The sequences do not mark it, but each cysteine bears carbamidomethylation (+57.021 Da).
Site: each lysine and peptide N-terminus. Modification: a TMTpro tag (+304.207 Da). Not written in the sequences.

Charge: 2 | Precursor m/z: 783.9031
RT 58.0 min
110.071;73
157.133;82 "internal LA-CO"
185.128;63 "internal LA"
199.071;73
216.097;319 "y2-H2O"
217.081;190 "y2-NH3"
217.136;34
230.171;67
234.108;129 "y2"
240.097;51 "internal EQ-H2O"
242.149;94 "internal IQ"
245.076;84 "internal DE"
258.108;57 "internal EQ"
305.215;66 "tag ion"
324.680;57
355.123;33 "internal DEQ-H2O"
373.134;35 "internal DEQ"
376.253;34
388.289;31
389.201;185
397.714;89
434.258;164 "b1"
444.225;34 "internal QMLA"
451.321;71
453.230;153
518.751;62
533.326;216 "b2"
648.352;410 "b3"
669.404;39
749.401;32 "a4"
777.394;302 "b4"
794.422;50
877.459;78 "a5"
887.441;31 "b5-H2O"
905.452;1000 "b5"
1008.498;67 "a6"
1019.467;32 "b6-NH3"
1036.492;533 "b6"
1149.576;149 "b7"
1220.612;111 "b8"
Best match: EVDEQMLAIQS
Confidence: 99%
Theoretical neutral mass: 1565.7932 Da | Matched intensity: 81% | Bonds covered: 9 of 10 | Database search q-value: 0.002 | Residues the ladder does not order: Q10-S11

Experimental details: The biological source of the sample is Homo sapiens. Recorded for this sample: material: cells. Protein digestion was performed with trypsin. Fragmentation type: HCD.